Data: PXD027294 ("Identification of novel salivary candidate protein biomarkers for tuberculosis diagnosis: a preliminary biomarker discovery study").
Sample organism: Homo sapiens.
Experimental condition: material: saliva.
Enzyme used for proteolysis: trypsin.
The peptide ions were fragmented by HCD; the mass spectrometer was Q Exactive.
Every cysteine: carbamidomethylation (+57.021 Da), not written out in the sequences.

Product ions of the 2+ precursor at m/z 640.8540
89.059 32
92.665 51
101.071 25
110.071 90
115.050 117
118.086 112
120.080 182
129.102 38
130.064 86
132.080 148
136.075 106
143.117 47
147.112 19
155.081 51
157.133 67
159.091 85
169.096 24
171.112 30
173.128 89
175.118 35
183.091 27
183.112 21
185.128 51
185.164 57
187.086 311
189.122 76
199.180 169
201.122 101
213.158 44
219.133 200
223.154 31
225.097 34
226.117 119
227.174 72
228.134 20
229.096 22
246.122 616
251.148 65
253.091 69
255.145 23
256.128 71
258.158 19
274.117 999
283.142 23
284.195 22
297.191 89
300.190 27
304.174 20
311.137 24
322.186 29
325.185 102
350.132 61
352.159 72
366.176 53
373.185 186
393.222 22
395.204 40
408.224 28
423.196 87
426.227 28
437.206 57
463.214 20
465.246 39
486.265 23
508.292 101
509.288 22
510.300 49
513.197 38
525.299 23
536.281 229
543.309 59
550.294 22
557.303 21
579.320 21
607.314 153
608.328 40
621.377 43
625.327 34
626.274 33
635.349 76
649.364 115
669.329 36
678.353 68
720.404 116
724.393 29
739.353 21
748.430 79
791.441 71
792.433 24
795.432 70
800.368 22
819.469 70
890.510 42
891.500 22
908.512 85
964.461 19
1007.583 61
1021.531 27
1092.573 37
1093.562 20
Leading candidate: SWVLAVDHLAAV [very high, 99%]
Modified residues: none; Molecular formula: C60H93N15O16; Calculated monoisotopic mass: 1279.6925 Da; Error: +0.8 ppm; Matched intensity: 41%; Source protein: Protein LEG1 homolog (LEG1, Q6P5S2); Position in protein: 239-250; Taxon: Homo sapiens; Neutral mass: 1279.693 Da; Residues whose order the peaks leave open: S1-W2, H8-L9
Peak annotations: 110.071: imm(H), 118.086: y1, 159.091: imm(W), 171.112: y2-H2O, 189.122: y2, 246.122: a2, 274.117: b2, 284.195: VLA internal, 322.186: HLA internal, 352.159: VDH internal, 366.176: DHL internal, 373.185: b3, 393.222: HLAA internal, 423.196: AVDH internal, 465.246: VDHL internal, 486.265: b4, 510.300: y5, 557.303: b5, 607.314: y6-H2O, 625.327: y6, 724.393: y7, 795.432: y8, 890.510: y9-H2O, 908.512: y9, 1007.583: y10, 1021.531: b9, 1092.573: b10